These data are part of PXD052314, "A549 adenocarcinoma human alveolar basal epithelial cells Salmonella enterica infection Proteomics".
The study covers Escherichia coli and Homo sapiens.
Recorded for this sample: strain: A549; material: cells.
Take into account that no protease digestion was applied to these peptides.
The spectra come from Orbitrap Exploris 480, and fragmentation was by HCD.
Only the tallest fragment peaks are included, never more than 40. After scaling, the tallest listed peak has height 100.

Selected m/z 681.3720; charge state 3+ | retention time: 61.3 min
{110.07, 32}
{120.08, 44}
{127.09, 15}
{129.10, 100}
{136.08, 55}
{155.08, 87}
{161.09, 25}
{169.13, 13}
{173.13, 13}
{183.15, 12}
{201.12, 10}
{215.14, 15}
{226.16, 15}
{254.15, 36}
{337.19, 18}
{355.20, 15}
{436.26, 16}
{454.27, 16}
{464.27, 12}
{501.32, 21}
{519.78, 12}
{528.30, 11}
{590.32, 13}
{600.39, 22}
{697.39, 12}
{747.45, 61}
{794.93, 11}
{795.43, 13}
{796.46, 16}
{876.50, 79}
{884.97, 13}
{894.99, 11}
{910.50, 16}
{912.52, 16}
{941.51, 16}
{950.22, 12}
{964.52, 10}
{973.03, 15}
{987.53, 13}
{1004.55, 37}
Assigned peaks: {"161.09": "y2", "501.32": "y5", "600.39": "y6", "747.45": "y7", "876.50": "y8", "1004.55": "y9", "794.93": "y14^2+", "894.99": "y16^2+", "973.03": "y18^2+", "155.08": "b2", "254.15": "b3", "355.20": "b4", "454.27": "b5", "697.39": "b7", "796.46": "b8", "910.50": "b9", "519.78": "b10^2+", "884.97": "b16^2+", "941.51": "b17^2+", "987.53": "y9-NH3", "964.52": "y18-NH3^2+", "337.19": "b4-H2O", "436.26": "b5-H2O", "127.09": "a2", "226.16": "a3", "173.13": "internal VT-CO", "201.12": "internal VT", "120.08": "imm F", "795.43": "y14^2+ 13C"}
Best hit: PGVTVKDVNQQEFVRALAA
Match confidence: 0.99
Molecular formula: C90H148N26O28
Error: -0.7 ppm
Protein match: Small ribosomal subunit protein eS19 (RPS19, P39019)
Observed mass: 2041.094 Da
Residues the ladder does not order: K6-D7, R15-A16